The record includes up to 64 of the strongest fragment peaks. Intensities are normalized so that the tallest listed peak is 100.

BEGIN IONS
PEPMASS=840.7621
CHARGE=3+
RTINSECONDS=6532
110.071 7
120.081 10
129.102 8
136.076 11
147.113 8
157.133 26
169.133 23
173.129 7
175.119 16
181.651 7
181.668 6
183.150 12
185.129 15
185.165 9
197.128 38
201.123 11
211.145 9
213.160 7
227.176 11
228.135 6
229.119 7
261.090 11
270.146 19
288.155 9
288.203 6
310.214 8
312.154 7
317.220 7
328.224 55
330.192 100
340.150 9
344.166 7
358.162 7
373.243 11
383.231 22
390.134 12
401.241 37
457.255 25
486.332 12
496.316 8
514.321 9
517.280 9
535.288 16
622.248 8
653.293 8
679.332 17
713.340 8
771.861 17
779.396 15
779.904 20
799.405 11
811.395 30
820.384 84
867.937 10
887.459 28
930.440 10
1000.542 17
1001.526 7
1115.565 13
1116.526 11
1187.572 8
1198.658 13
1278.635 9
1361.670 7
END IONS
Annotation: 147.113 is y1; 317.220 is y3; 887.459 is y8; 1000.542 is y9; 1115.565 is y10; 1278.635 is y11; 713.340 is y12++; 811.395 is y14++; 867.937 is y15++; 185.129 is b2; 129.102 is y1-H2O; 201.123 is y2-NH3; 1361.670 is y12-CH4SO; 779.396 is y14-CH4SO++; 157.133 is a2; 136.076 is imm. Y; 779.904 is y14-CH4SO++ isotope
Ranked matches:
1. AIMEEVLLPVM(+15.99)YDIPSRDDVAK 90%
Mods: oxidation on M11
Molecular formula: C111H182N26O36S2
Bond coverage: 10 of 21
Neutral mass: 2519.264 Da
Residues whose order the peaks leave open: A1-I2, M3-L7, P9-V10, P15-D19, V20-A21

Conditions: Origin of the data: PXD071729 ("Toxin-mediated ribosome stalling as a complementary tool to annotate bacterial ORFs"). Taxonomy: Mycobacterium tuberculosis H37Rv. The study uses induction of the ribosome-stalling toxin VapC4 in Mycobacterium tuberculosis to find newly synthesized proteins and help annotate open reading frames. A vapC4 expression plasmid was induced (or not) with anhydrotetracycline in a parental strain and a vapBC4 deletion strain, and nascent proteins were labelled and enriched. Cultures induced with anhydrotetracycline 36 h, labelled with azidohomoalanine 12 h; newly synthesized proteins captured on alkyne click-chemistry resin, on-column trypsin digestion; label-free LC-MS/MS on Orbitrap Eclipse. The protease here was trypsin. Spectra from Orbitrap Eclipse.